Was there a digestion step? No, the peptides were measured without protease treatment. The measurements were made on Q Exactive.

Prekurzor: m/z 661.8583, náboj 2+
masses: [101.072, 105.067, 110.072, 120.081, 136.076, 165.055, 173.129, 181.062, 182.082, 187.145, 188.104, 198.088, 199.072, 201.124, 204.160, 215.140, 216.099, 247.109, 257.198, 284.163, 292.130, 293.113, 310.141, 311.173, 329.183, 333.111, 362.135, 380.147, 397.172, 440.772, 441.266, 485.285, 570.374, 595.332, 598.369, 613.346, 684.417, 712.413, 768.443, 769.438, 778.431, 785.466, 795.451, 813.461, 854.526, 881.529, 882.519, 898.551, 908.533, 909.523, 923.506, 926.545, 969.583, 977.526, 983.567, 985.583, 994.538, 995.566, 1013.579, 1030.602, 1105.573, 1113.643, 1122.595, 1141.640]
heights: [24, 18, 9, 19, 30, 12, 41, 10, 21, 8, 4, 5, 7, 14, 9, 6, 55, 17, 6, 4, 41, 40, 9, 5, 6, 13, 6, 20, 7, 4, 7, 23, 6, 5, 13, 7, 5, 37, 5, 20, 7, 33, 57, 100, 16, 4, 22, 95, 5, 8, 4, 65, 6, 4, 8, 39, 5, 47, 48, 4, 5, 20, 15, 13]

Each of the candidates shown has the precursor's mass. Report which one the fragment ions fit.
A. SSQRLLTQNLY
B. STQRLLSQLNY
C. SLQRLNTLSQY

Result: C, SLQRLNTLSQY.

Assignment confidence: 0.99
Marked peaks:
101.072 Imm-Q
136.076 Imm-Y
173.129 a2+
182.082 y1+
187.145 internal-TL-CO
188.104 internal-NT-CO
198.088 internal-NT-H2O
201.124 b2+
215.140 internal-TL
216.099 internal-NT
292.130 y2-H2O+
293.113 y2-NH3+
310.141 y2+
311.173 b3-H2O+
329.183 b3+
380.147 y3-NH3+
397.172 y3+
485.285 b4+
570.374 a5+
598.369 b5+
684.417 a6+
712.413 b6+
785.466 a7+
795.451 b7-H2O+
813.461 b7+
898.551 a8+
908.533 b8-H2O+
909.523 b8-NH3+
926.545 b8+
985.583 a9+
994.538 y8+
995.566 b9-H2O+
1013.579 b9+
1105.573 y9-NH3+
1113.643 a10+
1122.595 y9+
1141.640 b10+